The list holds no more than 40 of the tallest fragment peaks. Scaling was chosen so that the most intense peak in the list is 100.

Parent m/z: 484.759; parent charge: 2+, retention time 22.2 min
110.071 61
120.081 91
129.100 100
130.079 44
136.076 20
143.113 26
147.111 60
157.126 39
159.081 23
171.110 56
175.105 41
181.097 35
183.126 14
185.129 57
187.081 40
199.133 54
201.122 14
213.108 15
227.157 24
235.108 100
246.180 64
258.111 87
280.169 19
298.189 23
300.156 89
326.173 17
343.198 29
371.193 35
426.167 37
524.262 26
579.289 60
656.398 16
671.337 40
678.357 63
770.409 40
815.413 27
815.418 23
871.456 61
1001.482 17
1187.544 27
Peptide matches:
- PTVFYDVK (99%)
Modified residues: none | Molecular formula: C47H69N9O13 | Monoisotopic mass: 967.5015 Da | Bonds covered: 6 of 7 | Neutral mass: 967.503 Da
Peak annotations:
ion	m/z
immonium F	120.081
y1-H2O	129.100
immonium Y	136.076
y1	147.111
a2	171.110
b2-H2O	181.097
y2	246.180
b3-H2O	280.169
y3-H2O	343.198
internal FYD	426.167
y4	524.262
y5	671.337
y6	770.409
y7	871.456

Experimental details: Proteins were subjected to digestion with trypsin.